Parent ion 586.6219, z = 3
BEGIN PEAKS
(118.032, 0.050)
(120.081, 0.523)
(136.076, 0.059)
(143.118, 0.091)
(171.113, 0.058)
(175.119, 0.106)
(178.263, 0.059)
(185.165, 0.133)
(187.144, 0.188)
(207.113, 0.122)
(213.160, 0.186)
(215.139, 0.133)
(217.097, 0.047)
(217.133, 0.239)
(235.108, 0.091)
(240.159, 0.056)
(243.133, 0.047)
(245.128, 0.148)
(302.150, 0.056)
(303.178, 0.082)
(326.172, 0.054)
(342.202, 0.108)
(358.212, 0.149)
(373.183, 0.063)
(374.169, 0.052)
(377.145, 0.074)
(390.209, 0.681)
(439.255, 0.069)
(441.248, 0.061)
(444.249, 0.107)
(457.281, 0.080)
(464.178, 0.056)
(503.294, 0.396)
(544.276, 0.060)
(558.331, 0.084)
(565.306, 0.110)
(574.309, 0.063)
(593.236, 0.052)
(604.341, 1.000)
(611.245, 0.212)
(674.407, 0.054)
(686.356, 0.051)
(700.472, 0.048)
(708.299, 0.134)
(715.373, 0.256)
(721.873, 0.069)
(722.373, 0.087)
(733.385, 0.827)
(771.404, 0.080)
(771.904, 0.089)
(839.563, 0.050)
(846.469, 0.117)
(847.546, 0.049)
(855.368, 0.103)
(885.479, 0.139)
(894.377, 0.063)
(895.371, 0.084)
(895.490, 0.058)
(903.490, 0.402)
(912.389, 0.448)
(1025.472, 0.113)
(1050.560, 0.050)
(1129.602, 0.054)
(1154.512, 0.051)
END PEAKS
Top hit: FSFNDPFGLETISQR
Assignment confidence: firm, 99%
Could also be: none close
Formula: C80H116N20O25 | Error: +1.0 ppm | Bond coverage: 11 of 14 | Neutral mass: 1756.844 Da
Fragment ions: 175.119 (y1), 303.178 (y2), 390.209 (y3), 503.294 (y4), 604.341 (y5), 733.385 (y6), 846.469 (y7), 903.490 (y8), 1050.560 (y9), 574.309 (y10++), 235.108 (b2), 611.245 (b5), 708.299 (b6), 855.368 (b7), 912.389 (b8), 1025.472 (b9), 1154.512 (b10), 373.183 (y3-NH3), 715.373 (y6-H2O), 885.479 (y8-H2O), 1129.602 (y10-H2O), 565.306 (y10-H2O++), 217.097 (b2-H2O), 593.236 (b5-H2O), 894.377 (b8-H2O), 895.371 (b8-NH3), 207.113 (a2), 143.118 (GL-CO internal), 171.113 (GL internal), 187.144 (TI-CO internal), 215.139 (TI internal), 217.133 (PF-CO internal), 243.133 (LE internal), 245.128 (PF internal), 302.150 (PFG internal), 377.145 (FND internal), 464.178 (SFND internal), 544.276 (PFGLE internal), 120.081 (imm. F)

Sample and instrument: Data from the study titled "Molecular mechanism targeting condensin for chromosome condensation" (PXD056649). Species sampled: Saccharomyces cerevisiae. Sample conditions: material: recombinant full-length Sgo1 with condensin holo-complex; treatment: BS3 crosslinking; extract: gel band, GluC then trypsin digest. Proteins were subjected to digestion with trypsin. Run on Orbitrap Fusion Lumos.